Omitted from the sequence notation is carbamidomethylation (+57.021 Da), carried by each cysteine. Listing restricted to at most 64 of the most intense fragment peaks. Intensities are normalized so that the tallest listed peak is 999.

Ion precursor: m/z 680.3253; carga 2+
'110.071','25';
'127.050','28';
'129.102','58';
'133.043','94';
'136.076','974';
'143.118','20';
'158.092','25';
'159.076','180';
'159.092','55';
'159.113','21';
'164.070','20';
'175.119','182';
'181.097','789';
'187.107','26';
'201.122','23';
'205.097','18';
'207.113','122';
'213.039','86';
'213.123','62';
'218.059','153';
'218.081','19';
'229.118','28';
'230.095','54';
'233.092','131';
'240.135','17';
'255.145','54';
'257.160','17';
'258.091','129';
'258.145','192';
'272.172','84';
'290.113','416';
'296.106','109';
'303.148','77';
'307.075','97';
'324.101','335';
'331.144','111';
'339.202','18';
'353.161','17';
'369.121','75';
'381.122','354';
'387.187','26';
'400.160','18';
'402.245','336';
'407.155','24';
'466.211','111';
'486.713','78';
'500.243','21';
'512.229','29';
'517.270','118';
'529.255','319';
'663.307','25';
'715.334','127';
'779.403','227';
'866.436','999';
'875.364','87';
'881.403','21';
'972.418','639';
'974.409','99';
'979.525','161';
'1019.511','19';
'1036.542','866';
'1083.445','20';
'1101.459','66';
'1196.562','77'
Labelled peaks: none
Potential peptides: no confident match

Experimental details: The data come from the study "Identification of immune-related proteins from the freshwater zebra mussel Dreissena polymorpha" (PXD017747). Sample: Dreissena polymorpha. Enzyme: trypsin. For these measurements the instrument was Q Exactive HF.